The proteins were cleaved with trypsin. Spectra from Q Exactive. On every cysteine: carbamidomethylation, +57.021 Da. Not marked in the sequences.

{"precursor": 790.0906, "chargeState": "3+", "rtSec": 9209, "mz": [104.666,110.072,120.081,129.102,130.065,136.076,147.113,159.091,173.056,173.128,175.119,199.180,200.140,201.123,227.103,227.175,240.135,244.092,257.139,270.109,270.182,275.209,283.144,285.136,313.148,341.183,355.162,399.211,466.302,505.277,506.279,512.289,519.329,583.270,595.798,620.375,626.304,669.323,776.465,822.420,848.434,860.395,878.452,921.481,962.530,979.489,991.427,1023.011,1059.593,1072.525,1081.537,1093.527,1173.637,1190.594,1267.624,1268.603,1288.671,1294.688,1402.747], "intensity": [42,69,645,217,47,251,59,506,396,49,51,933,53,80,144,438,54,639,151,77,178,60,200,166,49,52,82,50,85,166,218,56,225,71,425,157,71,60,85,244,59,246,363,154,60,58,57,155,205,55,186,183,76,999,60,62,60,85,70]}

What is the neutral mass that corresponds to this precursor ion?
Mass (neutral) 2367.250 Da, computed as (m/z − 1.00728) × 3.

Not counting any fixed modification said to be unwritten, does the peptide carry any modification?
No, none to report.

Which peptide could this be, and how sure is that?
{"LIVTGEPEQLDNPWGVTPFKK": "99%"}

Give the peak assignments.
F immonium (120.081); y1-H2O (129.102); y1 (147.113); W immonium (159.091); a2 (199.180); b2 (227.175); y2 (275.209); internal PEQ (355.162); b5-H2O (466.302); y4 (519.329); internal PEQLD (583.270); y5 (620.375); y7 (776.465); y15^2+ (878.452); y8 (962.530); y9 (1059.593); y10 (1173.637); y11 (1288.671)